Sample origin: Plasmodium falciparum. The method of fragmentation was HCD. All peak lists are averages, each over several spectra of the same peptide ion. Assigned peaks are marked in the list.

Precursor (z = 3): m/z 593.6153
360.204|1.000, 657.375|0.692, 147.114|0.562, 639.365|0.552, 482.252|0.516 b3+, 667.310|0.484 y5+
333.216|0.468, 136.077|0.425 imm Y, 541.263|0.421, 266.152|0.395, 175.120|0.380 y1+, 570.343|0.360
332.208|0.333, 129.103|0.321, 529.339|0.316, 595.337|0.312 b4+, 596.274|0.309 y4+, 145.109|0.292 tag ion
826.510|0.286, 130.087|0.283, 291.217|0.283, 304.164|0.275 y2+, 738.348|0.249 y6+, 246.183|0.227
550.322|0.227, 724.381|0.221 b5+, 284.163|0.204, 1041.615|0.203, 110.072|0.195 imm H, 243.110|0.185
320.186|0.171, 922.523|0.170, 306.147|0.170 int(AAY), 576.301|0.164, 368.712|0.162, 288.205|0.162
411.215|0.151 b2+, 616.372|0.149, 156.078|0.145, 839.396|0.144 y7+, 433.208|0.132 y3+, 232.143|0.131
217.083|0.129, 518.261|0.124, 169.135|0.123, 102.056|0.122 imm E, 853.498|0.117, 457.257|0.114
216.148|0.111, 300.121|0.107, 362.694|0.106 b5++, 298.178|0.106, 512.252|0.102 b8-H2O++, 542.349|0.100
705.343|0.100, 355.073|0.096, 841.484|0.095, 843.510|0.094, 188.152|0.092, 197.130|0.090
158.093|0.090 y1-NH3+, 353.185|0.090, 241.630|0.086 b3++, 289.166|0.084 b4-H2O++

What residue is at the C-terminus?
Arginine (R)

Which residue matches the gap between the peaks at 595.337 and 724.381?
The observed gap, 129.044, agrees with the residue mass of glutamate (E), 129.043.

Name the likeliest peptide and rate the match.
(itraq4)-HEAIETDTAAYEER [high, 99%]

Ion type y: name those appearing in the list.
y1, y2, y3, y4, y5, y6 and y7.

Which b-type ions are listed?
b2, b3, b4 and b5.